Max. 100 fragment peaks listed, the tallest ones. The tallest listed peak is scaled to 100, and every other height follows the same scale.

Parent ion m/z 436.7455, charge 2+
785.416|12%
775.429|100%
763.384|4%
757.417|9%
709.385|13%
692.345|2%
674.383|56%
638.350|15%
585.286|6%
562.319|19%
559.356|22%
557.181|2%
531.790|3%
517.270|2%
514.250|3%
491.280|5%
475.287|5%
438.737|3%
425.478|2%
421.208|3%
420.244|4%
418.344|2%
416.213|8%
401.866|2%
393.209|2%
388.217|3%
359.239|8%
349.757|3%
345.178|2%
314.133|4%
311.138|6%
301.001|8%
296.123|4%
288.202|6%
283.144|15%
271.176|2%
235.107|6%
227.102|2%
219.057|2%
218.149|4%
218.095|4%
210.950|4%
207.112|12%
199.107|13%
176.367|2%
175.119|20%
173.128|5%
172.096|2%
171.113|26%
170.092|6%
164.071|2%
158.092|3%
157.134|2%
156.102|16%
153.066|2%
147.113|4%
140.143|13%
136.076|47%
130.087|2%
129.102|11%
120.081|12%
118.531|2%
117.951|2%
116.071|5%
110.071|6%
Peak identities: [(175.12, "y1"), (288.20, "y2"), (359.24, "y3"), (559.36, "y4"), (674.38, "y5"), (775.43, "y6"), (388.22, "y6^2+"), (199.11, "b2"), (314.13, "b3"), (514.25, "b4"), (585.29, "b5"), (158.09, "y1-17"), (271.18, "y2-17"), (757.42, "y6-18"), (296.12, "b3-18"), (171.11, "a2")]
Suggested sequence: PTDK(+72.02)ALR
Confidence in the match: 90%
Modified residues: lactylation on K4
Formula: C37H65N11O13
Calculated monoisotopic mass: 871.4763 Da
Error: +0.1 ppm
Share of listed intensity explained: 47%
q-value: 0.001
Measured neutral mass: 871.476 Da

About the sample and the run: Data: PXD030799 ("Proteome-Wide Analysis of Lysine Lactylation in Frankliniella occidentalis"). The analysed material came from Frankliniella sp. BIOUG14947-G11. Whole thrips ground in liquid nitrogen, urea lysis, TCA precipitation, trypsin digestion, anti-L-lactyllysine antibody immunoaffinity enrichment; nanoLC reversed-phase C18, 60 min gradient, Orbitrap data-dependent MS/MS (HCD). Sample details: material: whole insect; extract: anti-lactyllysine immunoaffinity enrichment. Digestion was done with trypsin. Acquisition details: instrument Q Exactive HF, fragmentation HCD.